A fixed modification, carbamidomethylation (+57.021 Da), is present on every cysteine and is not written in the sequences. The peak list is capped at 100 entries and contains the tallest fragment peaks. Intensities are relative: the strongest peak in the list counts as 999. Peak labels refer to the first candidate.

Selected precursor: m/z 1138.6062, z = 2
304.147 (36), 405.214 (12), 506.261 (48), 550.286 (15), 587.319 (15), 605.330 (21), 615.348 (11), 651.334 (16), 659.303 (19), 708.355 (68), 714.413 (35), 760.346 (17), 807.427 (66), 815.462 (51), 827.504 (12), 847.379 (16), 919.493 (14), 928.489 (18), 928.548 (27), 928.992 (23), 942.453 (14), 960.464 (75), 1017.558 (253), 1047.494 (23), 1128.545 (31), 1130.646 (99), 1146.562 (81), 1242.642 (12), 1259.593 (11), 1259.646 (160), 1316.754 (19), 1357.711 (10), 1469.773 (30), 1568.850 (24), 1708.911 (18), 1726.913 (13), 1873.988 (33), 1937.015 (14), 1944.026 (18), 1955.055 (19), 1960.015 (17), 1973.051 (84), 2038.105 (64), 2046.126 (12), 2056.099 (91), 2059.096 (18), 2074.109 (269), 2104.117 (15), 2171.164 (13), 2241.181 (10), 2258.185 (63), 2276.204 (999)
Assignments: y3 = 304.147; y5 = 550.286; y6 = 651.334; y7 = 708.355; y8 = 807.427; y10 = 1017.558; y11 = 1130.646; y13 = 1316.754; y20 = 2104.117; b6 = 659.303; b7 = 760.346; b8 = 847.379; b9 = 960.464; b10 = 1047.494; b11 = 1146.562; b12 = 1259.646; b14 = 1469.773; b15 = 1568.850; b17 = 1726.913; b18 = 1873.988; b19 = 1973.051; b20 = 2074.109; b21 = 2171.164; b9-18 = 942.453; b11-18 = 1128.545; b17-18 = 1708.911; b18-18^2 = 928.489; b18-17^2 = 928.992; b19-18 = 1955.055; b20-18 = 2056.099; p = 2276.204; int(VGTF) = 405.214; int(PIVGTF) = 615.348
Peptide candidates: {"TADEKNTSLSVLPIVGTFVTPS": "99%"}
PTMs: none
Elemental formula: C101H166N24O35
Precursor mass error: +1.4 ppm
Bond coverage: 16 of 21
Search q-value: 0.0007
From protein: Uncharacterized protein (Fjoh_3442, A5FEB7)
Position in protein: 43-64
Precursor neutral mass: 2275.198 Da
Residues whose order the peaks leave open: T1-A2, D3-N6, P13-I14

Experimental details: The sample was sourced from Flavobacterium johnsoniae. The sample: medium: CYE medium. Peptides were generated by digestion with trypsin. Analysis was carried out on timsTOF Pro.